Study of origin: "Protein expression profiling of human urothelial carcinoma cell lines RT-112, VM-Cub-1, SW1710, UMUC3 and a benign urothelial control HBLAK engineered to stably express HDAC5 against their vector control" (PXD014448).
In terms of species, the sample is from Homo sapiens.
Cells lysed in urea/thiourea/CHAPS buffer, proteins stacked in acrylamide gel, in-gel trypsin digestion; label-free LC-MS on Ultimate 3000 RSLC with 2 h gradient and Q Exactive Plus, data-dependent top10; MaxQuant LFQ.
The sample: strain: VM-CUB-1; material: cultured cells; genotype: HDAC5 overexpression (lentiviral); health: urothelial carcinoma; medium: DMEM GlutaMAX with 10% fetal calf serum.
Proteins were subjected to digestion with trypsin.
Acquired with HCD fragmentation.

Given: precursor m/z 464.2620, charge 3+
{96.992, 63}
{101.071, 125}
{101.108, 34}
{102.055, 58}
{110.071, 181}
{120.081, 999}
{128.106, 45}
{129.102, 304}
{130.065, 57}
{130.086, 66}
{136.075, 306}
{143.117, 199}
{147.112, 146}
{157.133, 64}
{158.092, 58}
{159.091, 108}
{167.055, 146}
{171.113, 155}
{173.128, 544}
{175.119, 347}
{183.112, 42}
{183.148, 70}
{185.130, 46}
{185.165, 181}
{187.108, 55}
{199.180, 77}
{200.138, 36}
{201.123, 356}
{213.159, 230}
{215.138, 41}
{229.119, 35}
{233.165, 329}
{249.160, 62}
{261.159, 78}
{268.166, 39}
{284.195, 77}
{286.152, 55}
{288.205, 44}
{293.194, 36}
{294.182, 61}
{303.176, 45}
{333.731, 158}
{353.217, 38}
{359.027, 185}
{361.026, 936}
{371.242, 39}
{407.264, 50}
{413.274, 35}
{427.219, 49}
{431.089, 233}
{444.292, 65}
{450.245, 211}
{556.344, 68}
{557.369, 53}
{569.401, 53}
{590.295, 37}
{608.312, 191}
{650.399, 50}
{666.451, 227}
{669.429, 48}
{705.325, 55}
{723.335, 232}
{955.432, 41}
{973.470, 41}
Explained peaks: 101.071: immonium Q, 120.081: immonium F, 158.092: y1-NH3, 173.128: a2, 175.119: y1, 183.112: b2-H2O, 201.123: b2, 284.195: internal-IVA, 286.152: y2-NH3, 303.176: y2, 413.274: b4, 450.245: y3, 608.312: y5, 705.325: y6-H2O, 723.335: y6
Possible sequences:
#1 TVIVAALDGTFQR - almost certain
Elemental formula: C62H103N17O19; Theoretical neutral mass: 1389.7616 Da; Share of listed intensity explained: 37%; Bond coverage: 7 of 12; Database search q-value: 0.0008; Order taken from the database: T1-V2, I3-V4, A5-L7, G9-T10